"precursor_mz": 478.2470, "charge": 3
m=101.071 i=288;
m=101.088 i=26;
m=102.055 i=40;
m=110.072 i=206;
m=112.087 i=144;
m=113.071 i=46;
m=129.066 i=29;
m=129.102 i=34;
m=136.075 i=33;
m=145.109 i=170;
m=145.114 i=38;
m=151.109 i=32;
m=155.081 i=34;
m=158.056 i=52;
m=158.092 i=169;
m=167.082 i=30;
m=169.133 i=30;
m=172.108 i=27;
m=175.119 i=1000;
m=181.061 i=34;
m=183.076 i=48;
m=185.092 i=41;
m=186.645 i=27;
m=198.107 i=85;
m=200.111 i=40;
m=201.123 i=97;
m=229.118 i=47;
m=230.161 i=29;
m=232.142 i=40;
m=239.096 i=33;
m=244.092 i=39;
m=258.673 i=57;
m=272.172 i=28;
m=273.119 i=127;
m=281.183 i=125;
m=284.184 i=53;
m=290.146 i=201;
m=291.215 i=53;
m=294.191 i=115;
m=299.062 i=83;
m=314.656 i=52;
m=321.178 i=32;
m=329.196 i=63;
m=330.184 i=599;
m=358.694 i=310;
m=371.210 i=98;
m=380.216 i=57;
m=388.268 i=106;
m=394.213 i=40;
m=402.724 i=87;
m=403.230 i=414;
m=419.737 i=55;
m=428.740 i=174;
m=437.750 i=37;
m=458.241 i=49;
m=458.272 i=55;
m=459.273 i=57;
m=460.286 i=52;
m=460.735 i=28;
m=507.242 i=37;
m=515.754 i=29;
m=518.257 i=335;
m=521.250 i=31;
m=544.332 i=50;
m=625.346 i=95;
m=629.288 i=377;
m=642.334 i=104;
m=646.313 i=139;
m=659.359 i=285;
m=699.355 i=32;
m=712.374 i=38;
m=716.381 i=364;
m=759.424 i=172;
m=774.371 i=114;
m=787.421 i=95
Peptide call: (+144.10)-RVSGDGAQDLDR (confidence 99%)
Modifications: an iTRAQ 4-plex tag on the N-terminus
Monoisotopic mass: 1431.7188 Da
Explained intensity: 70%
Backbone bonds with an ion: 9 of 11
Protein's organism: Mus musculus
Order taken from the database: V2-G4
What each peak is:
y(1)	175.119
b(5)(2+)	330.184
y(3)	403.230
y(5)-NH3	629.288
b(6)	716.381
y(4)	518.257
b(6)(2+)	358.694
imm(Q)	101.071
b(5)	659.359
y(2)	290.146
a(7)	759.424
whole tag	145.109
y(1)-NH3	158.092
imm(R-NH3)	112.087
y(5)	646.313
y(2)-NH3	273.119
y(7)	774.371
b(5)-NH3	642.334
int DL-CO	201.123
b(7)	787.421
y(5)-H2O(2+)	314.656
b(4)	544.332
b(8)(2+)	458.241
int DL	229.118
b(7)(2+)	394.213
int QD	244.092
b(9)-NH3(2+)	507.242
b(1)(2+)	151.109
b(5)-H2O(2+)	321.178
b(6)-NH3	699.355
int GA	129.066
b(9)(2+)	515.754

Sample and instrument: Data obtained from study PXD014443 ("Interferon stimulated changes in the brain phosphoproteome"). Source species: Mus musculus. Experimental condition: material: primary astrocytes; extract: singly phosphorylated peptides; fraction: 2. Proteolysis was carried out with trypsin. The mass spectrometer was Q Exactive.